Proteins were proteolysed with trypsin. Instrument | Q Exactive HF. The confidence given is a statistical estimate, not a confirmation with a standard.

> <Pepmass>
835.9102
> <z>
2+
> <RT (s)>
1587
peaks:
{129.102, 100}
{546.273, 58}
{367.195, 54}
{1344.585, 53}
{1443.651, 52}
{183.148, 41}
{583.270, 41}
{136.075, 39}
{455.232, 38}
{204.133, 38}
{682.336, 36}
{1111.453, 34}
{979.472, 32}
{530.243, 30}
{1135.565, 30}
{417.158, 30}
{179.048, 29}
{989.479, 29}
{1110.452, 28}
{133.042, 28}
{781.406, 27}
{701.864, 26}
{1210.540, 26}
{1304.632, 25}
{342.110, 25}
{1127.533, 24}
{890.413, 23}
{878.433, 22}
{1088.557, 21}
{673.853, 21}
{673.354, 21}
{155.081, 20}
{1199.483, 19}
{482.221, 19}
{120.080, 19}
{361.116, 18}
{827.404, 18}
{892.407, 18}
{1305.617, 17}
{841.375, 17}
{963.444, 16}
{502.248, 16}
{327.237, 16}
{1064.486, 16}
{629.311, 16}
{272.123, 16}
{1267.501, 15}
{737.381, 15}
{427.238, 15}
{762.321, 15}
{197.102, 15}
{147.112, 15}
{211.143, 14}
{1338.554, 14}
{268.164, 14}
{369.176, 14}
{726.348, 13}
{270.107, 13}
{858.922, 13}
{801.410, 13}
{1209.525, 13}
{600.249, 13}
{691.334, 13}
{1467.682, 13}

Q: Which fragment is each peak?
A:
y1 147.112
y2 204.133
y3 367.195
y4 482.221
y5 583.270
y6 682.336
y7 781.406
y10 1127.533
y12 1344.585
y13 1443.651
b3 327.237
b8 890.413
b9 989.479
b10 1088.557
b12 1304.632
b13 1467.682
y1-H2O 129.102
b2-NH3 211.143
precursor-NH3^2 827.404
C(cam) immonium 133.042
Y immonium 136.075

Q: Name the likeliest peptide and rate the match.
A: KVVGC[Carbamidomethyl]SC[Carbamidomethyl]VVVTDYGK
P(correct): 90%

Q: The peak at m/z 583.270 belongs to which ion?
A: Assignment for m/z 583.270: y5, i.e. the last 5 residues (TDYGK), charge 1+.